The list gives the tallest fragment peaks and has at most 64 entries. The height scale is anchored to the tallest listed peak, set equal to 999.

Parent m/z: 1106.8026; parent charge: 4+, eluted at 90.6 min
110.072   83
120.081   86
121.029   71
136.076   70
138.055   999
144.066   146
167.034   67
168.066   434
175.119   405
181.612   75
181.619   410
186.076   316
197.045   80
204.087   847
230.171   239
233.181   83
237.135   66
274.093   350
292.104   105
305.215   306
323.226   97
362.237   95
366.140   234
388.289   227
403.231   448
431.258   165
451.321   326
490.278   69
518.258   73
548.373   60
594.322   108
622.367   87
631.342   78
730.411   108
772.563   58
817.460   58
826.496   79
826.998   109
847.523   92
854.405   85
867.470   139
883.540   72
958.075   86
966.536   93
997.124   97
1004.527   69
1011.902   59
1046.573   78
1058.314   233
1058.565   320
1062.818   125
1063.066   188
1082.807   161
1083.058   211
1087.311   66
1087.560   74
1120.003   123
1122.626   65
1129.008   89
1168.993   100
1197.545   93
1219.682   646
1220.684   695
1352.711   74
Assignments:
imm(H) 110.072
imm(Y) 136.076
y(1) 175.119
whole tag 305.215
b(1) 362.237
y(3) 403.231
b(2)-H3PO4 431.258
internal PGVVH 490.278
y(4) 518.258
b(3)-H3PO4 594.322
y(5) 631.342
y(6) 730.411
internal LILK(+304.21) 772.563
y(12)++ 826.496
y(12)++ isotope 826.998
b(5)-H3PO4 854.405
y(7) 867.470
y(8) 966.536
y(10) 1122.626
b(8)-H3PO4 1197.545
y(11) 1219.682
y(11) isotope 1220.684
Potential peptides:
  (+304.21)-GS(+79.97)YMEVEDNRS(+79.97)QVETEDLILK(+304.21)PGVVHVIDIDR	65%
  (+304.21)-GS(+79.97)YMEVEDNRSQVET(+79.97)EDLILK(+304.21)PGVVHVIDIDR	25%
These differ only in where the modification sits.
Species: Mus musculus
Observed mass: 4423.181 Da

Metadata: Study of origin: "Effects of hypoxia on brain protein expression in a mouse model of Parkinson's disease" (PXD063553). The sample was obtained from Mus musculus. Sample conditions: strain: C57BL/6J; material: substantia nigra; extract: phosphopeptide enrichment (Fe-NTA); method: TMTpro multiplex, Orbitrap LC-MS/MS; mixed conditions: alpha-synuclein monomer or preformed fibril injection, normoxia (21% oxygen) or hypoxia (11% oxygen). Proteins were subjected to digestion with trypsin. Fragmentation was done with HCD.